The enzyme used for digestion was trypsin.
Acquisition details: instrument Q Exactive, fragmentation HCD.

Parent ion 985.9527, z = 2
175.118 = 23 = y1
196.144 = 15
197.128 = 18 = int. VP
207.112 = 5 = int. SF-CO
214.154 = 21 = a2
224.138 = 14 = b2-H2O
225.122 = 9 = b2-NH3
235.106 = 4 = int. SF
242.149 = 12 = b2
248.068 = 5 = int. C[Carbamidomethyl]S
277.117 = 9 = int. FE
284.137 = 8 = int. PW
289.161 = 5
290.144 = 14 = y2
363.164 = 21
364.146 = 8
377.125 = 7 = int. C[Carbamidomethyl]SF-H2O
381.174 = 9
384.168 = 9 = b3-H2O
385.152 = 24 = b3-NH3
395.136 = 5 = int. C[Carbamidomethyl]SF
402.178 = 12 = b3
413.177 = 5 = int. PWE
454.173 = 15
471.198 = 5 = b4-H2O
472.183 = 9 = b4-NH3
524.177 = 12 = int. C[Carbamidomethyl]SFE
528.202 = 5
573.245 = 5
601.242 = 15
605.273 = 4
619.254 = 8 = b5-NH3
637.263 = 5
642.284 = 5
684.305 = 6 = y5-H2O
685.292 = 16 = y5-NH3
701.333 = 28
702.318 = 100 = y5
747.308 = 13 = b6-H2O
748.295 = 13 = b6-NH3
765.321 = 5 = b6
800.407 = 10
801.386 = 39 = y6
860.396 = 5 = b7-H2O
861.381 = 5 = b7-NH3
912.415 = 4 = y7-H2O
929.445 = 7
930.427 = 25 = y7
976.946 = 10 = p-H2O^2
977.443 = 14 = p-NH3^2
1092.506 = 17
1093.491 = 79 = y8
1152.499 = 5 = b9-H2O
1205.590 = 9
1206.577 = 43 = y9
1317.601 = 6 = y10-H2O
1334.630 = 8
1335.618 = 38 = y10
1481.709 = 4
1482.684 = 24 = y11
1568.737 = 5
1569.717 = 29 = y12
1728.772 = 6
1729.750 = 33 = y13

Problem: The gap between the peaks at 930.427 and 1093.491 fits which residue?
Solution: The interval measures 163.064 and matches tyrosine (Y), residue mass 163.063.

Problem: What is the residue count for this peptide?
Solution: A total of 15 residues.

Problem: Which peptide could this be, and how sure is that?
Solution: QLC[Carbamidomethyl]SFEIYEVPWEDR
Confidence in the match: 99%
Other possibilities: n/a